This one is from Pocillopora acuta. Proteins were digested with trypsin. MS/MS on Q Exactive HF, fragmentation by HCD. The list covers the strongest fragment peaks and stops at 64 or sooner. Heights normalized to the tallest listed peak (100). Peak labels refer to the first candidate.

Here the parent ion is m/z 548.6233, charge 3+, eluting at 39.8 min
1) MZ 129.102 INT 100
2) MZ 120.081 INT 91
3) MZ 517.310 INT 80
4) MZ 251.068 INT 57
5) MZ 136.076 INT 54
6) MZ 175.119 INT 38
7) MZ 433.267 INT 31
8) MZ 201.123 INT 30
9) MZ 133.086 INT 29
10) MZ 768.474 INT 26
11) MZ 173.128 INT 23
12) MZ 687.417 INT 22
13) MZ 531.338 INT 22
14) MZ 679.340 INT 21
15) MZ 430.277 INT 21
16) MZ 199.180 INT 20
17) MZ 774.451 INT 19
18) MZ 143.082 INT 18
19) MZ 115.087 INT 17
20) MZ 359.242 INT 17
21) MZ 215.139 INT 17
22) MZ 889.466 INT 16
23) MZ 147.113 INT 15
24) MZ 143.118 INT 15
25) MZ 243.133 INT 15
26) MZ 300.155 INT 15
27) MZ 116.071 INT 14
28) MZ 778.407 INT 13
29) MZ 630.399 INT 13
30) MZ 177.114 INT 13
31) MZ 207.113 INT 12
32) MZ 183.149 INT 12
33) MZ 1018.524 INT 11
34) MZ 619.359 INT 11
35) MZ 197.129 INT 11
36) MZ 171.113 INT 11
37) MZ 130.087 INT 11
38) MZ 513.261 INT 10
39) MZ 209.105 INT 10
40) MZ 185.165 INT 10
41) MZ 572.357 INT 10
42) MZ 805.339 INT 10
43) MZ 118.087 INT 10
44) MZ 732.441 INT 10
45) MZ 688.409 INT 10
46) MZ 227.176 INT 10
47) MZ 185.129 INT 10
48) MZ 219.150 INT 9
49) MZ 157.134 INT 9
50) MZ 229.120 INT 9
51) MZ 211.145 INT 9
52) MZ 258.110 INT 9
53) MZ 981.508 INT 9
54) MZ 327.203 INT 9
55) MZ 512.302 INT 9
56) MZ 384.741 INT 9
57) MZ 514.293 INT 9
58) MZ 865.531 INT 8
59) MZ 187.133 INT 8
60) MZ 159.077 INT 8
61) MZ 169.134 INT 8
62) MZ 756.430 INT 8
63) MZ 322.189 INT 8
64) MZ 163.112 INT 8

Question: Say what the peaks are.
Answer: {"y1 +R": 175.119, "y3 +LA": 359.242, "y4 +A": 430.277, "y5 +S": 517.310, "y6 +L": 630.399, "y7 +G": 687.417, "y8 +S": 774.451, "y9 +D": 889.466, "y10 +E": 1018.524, "b2 +AA": 143.082, "b6": 513.261, "y8-H2O": 756.430, "y16-NH3^2": 778.407, "a2": 115.087, "internal AGE": 258.110, "internal GEL": 300.155}

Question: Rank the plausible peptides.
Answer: AAAGELLEDSGLSALAR
Estimated probability: 99%
Runners-up: none in contention

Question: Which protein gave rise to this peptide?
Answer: EF-hand domain-containing protein (pdam_00014597, A0A3M6UHQ7, Pocillopora damicornis), residues 111 to 127; the same sequence is also encoded elsewhere (other genes: 1).

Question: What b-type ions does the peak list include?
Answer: b2 and b6.

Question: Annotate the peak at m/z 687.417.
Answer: m/z 687.417, ion y7, the last 7 residues (GLSALAR), charge 1+.

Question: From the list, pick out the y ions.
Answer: y1, y3, y4, y5, y6, y7, y8, y9 and y10.